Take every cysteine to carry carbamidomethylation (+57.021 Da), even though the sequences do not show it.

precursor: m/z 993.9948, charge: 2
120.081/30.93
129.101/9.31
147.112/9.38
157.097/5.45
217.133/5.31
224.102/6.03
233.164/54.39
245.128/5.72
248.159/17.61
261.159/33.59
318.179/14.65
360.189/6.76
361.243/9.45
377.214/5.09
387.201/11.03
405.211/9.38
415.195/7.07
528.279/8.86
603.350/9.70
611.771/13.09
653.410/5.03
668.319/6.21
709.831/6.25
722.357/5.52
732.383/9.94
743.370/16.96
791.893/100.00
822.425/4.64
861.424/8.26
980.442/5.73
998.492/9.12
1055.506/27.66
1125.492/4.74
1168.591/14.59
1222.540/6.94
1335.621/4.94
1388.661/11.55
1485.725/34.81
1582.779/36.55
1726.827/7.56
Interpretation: FIGSPPGYIGHEEGGQLTK
Estimated confidence: confident
Elemental formula: C90H135N23O28 | Calculated mass: 1985.9847 Da | Precursor error: -4.9 ppm | Share of listed intensity explained: 85% | Backbone bonds with an ion: 14 of 18 | Neutral mass: 1985.975 Da | Residues the ladder does not order: F1-I2, G7-Y8, G14-Q16
Assignments: imm(F) 120.081, y1-H2O 129.101, y1 147.112, a2 233.164, y2 248.159, b2 261.159, b3 318.179, y3 361.243, a4 377.214, b4-H2O 387.201, b4 405.211, int(PPGY) 415.195, int(PPGYI) 528.279, y6 603.350, y7 732.383, y14²⁺ 743.370, y15²⁺ 791.893, y8 861.424, y9 998.492, y10 1055.506, y11 1168.591, y13 1388.661, y14 1485.725, y15 1582.779, y17 1726.827

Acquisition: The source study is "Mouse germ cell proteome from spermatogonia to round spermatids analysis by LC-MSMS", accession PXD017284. Organism of origin: Mus musculus. The protease here was trypsin. The peptide ions were fragmented by HCD; the mass spectrometer was Q Exactive HF.